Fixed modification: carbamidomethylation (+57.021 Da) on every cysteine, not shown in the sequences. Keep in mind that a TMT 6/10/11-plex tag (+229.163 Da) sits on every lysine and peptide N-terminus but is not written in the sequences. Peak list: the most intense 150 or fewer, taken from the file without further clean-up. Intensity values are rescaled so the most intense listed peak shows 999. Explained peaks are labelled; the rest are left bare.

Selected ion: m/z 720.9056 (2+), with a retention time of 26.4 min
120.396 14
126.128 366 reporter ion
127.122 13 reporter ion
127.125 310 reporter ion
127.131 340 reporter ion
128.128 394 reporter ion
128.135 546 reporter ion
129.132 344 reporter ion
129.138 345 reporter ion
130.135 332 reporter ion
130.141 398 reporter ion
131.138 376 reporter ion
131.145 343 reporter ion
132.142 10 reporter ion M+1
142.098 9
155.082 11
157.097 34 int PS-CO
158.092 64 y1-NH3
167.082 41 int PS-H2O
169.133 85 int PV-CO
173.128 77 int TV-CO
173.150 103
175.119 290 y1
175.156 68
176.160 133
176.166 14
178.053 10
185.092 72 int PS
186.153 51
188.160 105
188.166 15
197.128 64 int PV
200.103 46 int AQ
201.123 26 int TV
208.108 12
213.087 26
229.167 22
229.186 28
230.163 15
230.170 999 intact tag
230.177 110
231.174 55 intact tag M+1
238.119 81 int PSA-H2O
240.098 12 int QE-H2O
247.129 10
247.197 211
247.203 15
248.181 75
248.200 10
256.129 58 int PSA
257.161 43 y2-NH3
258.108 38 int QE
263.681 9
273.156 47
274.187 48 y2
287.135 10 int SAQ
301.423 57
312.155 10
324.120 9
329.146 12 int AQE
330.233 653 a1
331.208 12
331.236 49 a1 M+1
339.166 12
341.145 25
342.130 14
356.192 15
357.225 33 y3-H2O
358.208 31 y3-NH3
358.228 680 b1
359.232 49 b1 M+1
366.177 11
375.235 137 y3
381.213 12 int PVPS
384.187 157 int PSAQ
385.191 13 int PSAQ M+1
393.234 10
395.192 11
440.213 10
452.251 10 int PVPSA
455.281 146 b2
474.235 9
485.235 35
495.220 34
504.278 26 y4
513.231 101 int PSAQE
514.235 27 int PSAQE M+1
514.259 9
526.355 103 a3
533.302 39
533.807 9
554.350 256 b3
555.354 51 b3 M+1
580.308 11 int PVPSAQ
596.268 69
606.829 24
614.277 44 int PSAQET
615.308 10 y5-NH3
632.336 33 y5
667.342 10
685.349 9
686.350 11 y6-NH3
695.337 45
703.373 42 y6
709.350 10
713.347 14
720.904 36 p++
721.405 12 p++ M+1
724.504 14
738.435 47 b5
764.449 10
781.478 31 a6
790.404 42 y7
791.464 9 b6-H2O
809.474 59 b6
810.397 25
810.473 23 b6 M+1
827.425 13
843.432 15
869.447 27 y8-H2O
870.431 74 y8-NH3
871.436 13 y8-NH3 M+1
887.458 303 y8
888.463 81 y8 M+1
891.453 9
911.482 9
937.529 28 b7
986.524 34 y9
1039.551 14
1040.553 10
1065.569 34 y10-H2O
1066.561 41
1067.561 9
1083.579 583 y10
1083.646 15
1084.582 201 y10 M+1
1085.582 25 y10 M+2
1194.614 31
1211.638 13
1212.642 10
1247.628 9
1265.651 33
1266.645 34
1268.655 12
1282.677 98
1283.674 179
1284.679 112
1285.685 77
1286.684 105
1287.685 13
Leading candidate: QPVPSAQETVR (confidence 99%)
PTMs: only the fixed ones | Elemental formula: C59[13C]4H106N17[15N]O20 | Monoisotopic mass: 1439.7935 Da | Mass error: +2.2 ppm | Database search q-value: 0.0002

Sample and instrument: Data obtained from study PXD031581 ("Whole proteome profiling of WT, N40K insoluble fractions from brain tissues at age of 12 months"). The sample originates from Mus musculus. Recorded for this sample: run type: fraction series; material: hippocampus; time: 12 months of age; extract: RIPA-insoluble fraction (8 M urea, 2% SDS); tmt mix: wild type and N40K transgenic; fraction: 28. The proteins were cleaved with trypsin. Acquisition: HCD on Q Exactive HF.